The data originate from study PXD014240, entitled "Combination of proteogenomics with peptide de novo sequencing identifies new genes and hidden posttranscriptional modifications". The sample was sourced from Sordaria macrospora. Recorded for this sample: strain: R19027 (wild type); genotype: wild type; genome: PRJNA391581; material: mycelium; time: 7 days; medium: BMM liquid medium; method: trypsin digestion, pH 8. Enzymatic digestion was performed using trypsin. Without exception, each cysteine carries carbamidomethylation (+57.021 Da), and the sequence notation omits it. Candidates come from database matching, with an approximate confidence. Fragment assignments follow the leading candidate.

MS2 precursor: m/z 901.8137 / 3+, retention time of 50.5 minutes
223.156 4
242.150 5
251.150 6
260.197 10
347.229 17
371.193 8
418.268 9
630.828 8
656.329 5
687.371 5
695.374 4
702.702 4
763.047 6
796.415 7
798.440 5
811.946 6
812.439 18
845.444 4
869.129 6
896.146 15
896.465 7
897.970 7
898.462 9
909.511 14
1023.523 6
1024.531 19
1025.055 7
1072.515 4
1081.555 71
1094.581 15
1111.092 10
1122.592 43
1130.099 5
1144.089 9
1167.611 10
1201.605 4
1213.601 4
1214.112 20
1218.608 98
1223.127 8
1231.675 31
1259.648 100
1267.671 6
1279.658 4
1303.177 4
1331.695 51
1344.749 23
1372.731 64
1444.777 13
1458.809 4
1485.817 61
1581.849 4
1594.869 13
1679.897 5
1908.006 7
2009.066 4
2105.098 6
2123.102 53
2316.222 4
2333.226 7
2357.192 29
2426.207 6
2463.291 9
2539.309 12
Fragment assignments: 260.197: y2; 347.229: y3; 418.268: y4; 695.374: y6; 796.415: y7; 909.511: y8; 1024.531: y9; 1081.555: y10; 1218.608: y11; 1331.695: y12; 1444.777: y13; 1581.849: y14; 2333.226: y21; 242.150: b3; 371.193: b4; 656.329: b7; 812.439: b8; 1023.523: b10; 1122.592: b11; 1259.648: b12; 1372.731: b13; 1485.817: b14; 811.946: b15++; 1679.897: b16; 897.970: b17++; 1908.006: b18; 2009.066: b19; 2123.102: b20; 2357.192: b22; 1201.605: y11-NH3; 2316.222: y21-NH3; 1223.127: y22-NH3++; 2105.098: b20-H2O; 2426.207: b23-H2O; 1213.601: b23-H2O++; 1214.112: b23-NH3++; 2539.309: b24-H2O; 1344.749: a13; 896.146: precursor-NH3+++; 223.156: int(HI-CO); 251.150: int(HI)
Ranking:
* VAAELGDRPNVHILHGDLTNYASLK [0.99]
PTMs: none; Theoretical neutral mass: 2702.4140 Da; Explained intensity: 82%; Backbone bonds with an ion: 18 of 24; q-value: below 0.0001; Species: Sordaria macrospora; Precursor neutral mass: 2702.419 Da; Residues the ladder does not order: V1-A3, L5-D7, P9-N10, L24-K25